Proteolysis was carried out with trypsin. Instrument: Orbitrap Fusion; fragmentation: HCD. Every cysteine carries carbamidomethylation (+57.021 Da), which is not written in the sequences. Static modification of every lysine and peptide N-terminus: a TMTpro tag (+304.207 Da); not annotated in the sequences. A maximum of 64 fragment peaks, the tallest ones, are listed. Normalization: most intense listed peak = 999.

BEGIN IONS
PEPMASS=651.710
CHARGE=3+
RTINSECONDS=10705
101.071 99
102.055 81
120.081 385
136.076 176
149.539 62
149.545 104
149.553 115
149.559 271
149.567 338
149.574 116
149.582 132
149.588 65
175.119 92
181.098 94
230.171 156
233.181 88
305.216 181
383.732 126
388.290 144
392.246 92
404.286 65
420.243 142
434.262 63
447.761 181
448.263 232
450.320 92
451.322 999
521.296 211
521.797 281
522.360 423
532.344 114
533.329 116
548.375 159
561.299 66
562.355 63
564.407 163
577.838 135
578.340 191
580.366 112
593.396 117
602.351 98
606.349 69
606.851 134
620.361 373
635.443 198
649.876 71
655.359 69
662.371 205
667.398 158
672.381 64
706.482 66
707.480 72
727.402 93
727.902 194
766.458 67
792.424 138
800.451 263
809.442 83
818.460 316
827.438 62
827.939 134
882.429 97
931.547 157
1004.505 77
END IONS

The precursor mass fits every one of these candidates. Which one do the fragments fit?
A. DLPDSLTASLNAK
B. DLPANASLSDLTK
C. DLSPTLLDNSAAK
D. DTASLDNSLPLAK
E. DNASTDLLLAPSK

Answer: C, DLSPTLLDNSAAK. Totals of matched b and y ions: 5 for A, 5 for B, 8 for C, 5 for D and 2 for E.

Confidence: 99%
Ions assigned: tag ion at 305.216, a1 at 392.246, b1 at 420.243, y1 at 451.322, y2 at 522.360, b2 at 533.329, y3 at 593.396, b3-H2O at 602.351, b3 at 620.361, b5-H2O at 800.451, b5 at 818.460, b6 at 931.547